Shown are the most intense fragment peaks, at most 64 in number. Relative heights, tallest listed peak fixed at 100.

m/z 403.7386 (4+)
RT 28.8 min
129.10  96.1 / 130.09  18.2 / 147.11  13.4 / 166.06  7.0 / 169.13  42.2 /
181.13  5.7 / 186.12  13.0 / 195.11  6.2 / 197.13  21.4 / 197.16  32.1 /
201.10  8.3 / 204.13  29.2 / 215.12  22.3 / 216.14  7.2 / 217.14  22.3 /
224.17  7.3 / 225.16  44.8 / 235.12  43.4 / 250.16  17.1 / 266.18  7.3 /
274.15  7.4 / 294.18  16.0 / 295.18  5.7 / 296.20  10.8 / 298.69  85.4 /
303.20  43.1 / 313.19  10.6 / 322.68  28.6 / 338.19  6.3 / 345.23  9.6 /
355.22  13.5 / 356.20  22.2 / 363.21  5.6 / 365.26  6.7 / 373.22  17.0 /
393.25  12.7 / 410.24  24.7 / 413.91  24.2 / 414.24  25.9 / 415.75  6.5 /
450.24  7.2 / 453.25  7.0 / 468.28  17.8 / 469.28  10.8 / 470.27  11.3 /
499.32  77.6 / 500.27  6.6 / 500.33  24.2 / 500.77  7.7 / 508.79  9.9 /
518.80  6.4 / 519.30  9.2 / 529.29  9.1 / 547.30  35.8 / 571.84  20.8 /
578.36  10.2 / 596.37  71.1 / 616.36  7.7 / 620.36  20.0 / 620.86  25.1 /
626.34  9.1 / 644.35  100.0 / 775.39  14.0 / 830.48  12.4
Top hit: KIMPPSKPHPPVVGK
Reliability: 99%
Mods: none
Formula: C75H126N20O17S
Monoisotopic mass: 1610.9331 Da
Precursor error: -4.8 ppm
Matched intensity: 79%
Cleavages seen: 8 of 14
Protein's organism: Homo sapiens
Measured neutral mass: 1610.925 Da
Order not shown by the fragments: K1-M3, P5-K7, P8-H9, P11-V12
Peak labels: 147.11 is y1+; 204.13 is y2+; 303.20 is y3+; 499.32 is y5+; 250.16 is y5++; 596.37 is y6+; 298.69 is y6++; 830.48 is y8+; 415.75 is y8++; 571.84 is y11++; 620.36 is y12++; 413.91 is y12+++; 373.22 is b3+; 470.27 is b4+; 508.79 is b9++; 129.10 is y1-H2O+; 130.09 is y1-NH3+; 186.12 is y2-H2O+; 224.17 is b2-H2O+; 225.16 is b2-NH3+; 355.22 is b3-H2O+; 356.20 is b3-NH3+; 453.25 is b4-NH3+; 500.27 is b9-NH3++; 345.23 is a3+; 169.13 is int PV-CO; 195.11 is int PP; 197.13 is int PV; 235.12 is int PH; 294.18 is int PPV; 295.18 is int PSK-H2O; 296.20 is int PVV; 313.19 is int PSK; 363.21 is int KPH; 393.25 is int PPVV; 410.24 is int PPSK; 547.30 is int PSKPH; 644.35 is int PPSKPH; 414.24 is y12+++ isotope; 500.77 is b9-NH3++ isotope; 620.86 is y12++ isotope

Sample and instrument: Organism of origin: Homo sapiens. Fragmentation mode: HCD.